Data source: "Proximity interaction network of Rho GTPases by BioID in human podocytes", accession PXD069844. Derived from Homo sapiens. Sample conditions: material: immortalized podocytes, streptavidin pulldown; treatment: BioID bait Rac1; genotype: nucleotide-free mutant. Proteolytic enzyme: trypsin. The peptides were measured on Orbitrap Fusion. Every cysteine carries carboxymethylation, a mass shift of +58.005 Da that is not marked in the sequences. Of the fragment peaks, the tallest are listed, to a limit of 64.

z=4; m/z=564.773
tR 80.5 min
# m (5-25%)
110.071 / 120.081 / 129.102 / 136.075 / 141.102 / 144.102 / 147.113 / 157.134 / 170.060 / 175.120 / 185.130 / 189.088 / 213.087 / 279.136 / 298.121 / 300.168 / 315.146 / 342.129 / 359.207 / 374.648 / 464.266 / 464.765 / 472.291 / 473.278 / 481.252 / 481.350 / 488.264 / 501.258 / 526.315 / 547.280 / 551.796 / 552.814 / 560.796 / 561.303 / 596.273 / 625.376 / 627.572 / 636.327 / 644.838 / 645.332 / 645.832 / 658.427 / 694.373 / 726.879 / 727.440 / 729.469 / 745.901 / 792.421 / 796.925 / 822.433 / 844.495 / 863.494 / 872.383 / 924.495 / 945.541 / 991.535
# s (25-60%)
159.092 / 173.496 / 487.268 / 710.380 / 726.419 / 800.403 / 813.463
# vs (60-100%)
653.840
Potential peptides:
1) STAM(+15.99)EETAIWEQHTVTLHR | 0.99
Intensity explained: 43% | Protein: Tight junction protein 1 (TJP1, Q07157) | Precursor neutral mass: 2255.063 Da | Residues the ladder does not order: S1-T2, A3-T7, T16-H18
Identified fragments: 110.071 = immonium H | 159.092 = immonium W | 175.120 = y1 | 189.088 = b2 | 487.268 = y8-H2O²⁺ | 526.315 = y4 | 551.796 = y9-H2O²⁺ | 560.796 = y9²⁺ | 561.303 = y9²⁺ iso1 | 625.376 = y5 | 644.838 = y10-H2O²⁺ | 645.332 = y10-NH3²⁺ | 645.832 = y10-NH3²⁺ iso1 | 653.840 = y10²⁺ | 710.380 = y11²⁺ | 726.419 = y6 | 745.901 = y12²⁺ | 863.494 = y7 | 991.535 = y8